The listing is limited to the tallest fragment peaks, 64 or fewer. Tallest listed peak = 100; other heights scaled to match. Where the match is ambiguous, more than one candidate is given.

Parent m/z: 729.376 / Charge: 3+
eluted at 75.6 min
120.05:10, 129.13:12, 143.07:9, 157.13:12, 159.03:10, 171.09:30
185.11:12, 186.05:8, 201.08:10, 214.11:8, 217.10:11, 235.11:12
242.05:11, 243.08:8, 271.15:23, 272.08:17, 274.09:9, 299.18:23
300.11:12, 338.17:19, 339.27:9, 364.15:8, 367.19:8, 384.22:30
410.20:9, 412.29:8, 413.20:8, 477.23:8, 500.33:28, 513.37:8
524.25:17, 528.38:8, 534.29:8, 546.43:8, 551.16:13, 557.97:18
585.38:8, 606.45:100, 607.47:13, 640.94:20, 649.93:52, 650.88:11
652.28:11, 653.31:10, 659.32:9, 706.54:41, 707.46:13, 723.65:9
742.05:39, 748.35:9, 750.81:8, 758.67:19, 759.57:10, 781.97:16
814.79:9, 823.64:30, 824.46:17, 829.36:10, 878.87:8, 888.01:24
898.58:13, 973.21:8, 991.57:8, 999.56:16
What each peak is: {"120.05": "imm(F)", "143.07": "a2", "157.13": "y1-18", "171.09": "b2", "214.11": "a3", "242.05": "b3", "271.15": "a4 or b6^2+", "299.18": "b4", "338.17": "y2", "367.19": "y6-18^2+", "384.22": "a5", "412.29": "b5", "500.33": "y8^2+", "513.37": "a6", "524.25": "y4", "557.97": "y9^2+", "585.38": "b12-18^2+", "606.45": "y10^2+", "649.93": "y11^2+", "652.28": "y5", "706.54": "y12^2+", "723.65": "prec-18^3+", "742.05": "y13^2+", "823.64": "y14^2+", "888.01": "y15^2+", "898.58": "y7", "973.21": "y17^2+", "999.56": "y8"}
Best candidate: LGAGLEYAISPN[+0.9840]TFVKGEYR - near certain
Modified residues: deamidation on N12
Elemental formula: C100H152N24O31
Explained intensity: 61%
Cleavages seen: 15 of 19
Neutral mass: 2185.106 Da

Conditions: The study covers Rhizobium sp. Leaf68 and Sphingomonas sp. Leaf257. For digestion, trypsin was used. Which instrument and fragmentation? Orbitrap Fusion and HCD. The fragment scans are low resolution (about ±0.5 m/z).